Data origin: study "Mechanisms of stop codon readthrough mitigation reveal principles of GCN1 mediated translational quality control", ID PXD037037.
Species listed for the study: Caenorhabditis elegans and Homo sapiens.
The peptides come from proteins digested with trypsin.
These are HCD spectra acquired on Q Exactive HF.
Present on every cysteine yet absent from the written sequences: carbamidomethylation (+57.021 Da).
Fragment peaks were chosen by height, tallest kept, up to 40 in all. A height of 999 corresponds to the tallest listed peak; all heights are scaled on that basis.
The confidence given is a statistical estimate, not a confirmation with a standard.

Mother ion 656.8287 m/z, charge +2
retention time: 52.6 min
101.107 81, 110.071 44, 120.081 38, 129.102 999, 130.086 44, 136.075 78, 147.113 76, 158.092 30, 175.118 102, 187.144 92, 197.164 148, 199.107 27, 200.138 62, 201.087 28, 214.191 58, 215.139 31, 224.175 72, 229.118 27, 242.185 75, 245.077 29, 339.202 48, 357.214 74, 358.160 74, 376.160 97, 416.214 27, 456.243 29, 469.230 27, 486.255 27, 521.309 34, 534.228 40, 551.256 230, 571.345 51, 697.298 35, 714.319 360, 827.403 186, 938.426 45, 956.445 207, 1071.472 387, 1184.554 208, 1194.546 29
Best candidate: KLDELYGTW(+31.99)R (confidence 90%)
PTMs: dioxidation on W9
Precursor error: -2.3 ppm
Intensity explained: 60%
Bonds covered: 7 of 9
Source protein: Large ribosomal subunit protein uL4 (RPL4, P36578)
Measured neutral mass: 1311.643 Da
Order taken from the database: G7-W9
What each peak is: 101.11 [a1+], 136.08 [imm(Y)], 158.09 [y1-NH3+], 175.12 [y1+], 214.19 [a2+], 224.18 [b2-H2O+], 229.12 [int. LD], 242.19 [b2+], 245.08 [int. DE], 339.20 [b3-H2O+], 357.21 [b3+], 358.16 [int. LDE], 376.16 [y2-NH3+], 469.23 [b4-NH3+], 486.26 [b4+], 534.23 [y4-NH3+], 551.26 [y4+], 697.30 [y5-NH3+], 714.32 [y5+], 827.40 [y6+], 938.43 [y7-H2O+], 956.45 [y7+], 1071.47 [y8+], 1184.55 [y9+]